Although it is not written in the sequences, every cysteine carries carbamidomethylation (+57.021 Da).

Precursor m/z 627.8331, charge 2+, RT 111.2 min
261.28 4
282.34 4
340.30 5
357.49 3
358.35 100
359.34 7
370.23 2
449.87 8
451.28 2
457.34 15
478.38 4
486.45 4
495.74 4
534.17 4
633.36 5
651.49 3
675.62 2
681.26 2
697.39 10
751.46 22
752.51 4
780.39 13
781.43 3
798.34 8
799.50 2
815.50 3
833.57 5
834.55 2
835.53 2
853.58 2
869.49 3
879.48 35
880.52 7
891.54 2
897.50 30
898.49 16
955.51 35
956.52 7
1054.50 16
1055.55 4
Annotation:
261.28: y3
358.35: y4
457.34: y5
751.46: y7
898.49: y8
449.87: y8^2+
955.51: y9
478.38: y9^2+
1054.50: y10
651.49: b6
798.34: b7
897.50: b8
282.34: b3-H2O
633.36: b6-H2O
780.39: b7-H2O
879.48: b8-H2O
869.49: a8
359.34: y4 iso1
752.51: y7 iso1
799.50: b7 iso1
956.52: y9 iso1
1055.55: y10 iso1
Putative IDs:
1. VTVGM[+15.9949]FFVPGGK (99%)
Monoisotopic mass: 1253.6478 Da | Explained intensity: 84% | Backbone bonds with an ion: 8 of 11 | Neutral mass: 1253.652 Da

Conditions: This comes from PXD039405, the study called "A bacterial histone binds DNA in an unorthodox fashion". Experimental condition: organism: Bdellovibrio bacteriovorus; material: cells; extract: sucrose gradient top fraction (soluble cytosolic proteins); method: LTQ Orbitrap Velos, CID, 120 min stepped gradient. enzyme=trypsin. The fragments were produced by CID. Expect fragment mass errors of up to 0.5 m/z.